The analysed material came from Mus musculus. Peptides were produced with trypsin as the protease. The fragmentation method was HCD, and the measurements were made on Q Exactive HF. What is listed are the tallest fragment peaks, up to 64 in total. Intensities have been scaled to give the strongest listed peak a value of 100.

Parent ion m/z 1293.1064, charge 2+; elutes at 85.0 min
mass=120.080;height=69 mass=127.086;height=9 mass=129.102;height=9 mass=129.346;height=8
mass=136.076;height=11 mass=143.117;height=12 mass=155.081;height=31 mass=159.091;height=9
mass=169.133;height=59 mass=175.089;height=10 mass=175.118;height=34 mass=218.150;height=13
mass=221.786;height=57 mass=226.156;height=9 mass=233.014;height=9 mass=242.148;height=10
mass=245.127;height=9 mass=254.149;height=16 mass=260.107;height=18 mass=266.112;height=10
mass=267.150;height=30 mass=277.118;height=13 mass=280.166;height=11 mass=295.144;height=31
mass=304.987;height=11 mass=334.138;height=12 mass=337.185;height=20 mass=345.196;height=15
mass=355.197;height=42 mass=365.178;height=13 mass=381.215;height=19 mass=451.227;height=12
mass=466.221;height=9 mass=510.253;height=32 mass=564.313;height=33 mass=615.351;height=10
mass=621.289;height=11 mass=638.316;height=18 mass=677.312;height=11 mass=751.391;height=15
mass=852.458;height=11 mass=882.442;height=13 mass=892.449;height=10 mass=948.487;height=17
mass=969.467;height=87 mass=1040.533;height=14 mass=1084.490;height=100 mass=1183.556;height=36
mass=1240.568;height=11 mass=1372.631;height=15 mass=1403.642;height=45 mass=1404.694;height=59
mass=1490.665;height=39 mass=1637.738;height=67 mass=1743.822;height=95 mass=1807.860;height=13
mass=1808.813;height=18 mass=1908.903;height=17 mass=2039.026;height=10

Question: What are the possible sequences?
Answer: FFEGPVTGIFSGYVN(+0.98)SMLQEYAK, 99%

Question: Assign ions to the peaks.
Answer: 120.080 = immonium F | 127.086 = GP-CO internal | 129.102 = y1-H2O+ | 136.076 = immonium Y | 155.081 = GP internal | 218.150 = y2+ | 242.148 = LQ internal | 254.149 = GPV internal | 267.150 = a2+ | 277.118 = FE internal | 295.144 = b2+ | 334.138 = FEG internal | 355.197 = GPVT internal | 381.215 = y3+ | 510.253 = y4+ | 615.351 = PVTGIF internal | 621.289 = y5-NH3+ | 638.316 = y5+ | 751.391 = y6+ | 882.442 = y7+ | 948.487 = b9+ | 969.467 = y8+ | 1084.490 = y9+ | 1183.556 = y10+ | 1403.642 = y12+ | 1490.665 = y13+ | 1637.738 = y14+ | 1807.860 = y16+ | 1908.903 = y17+

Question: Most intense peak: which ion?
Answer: m/z 1084.490 is assigned as y9+, that is, the last 9 residues (NSMLQEYAK), charge 1+.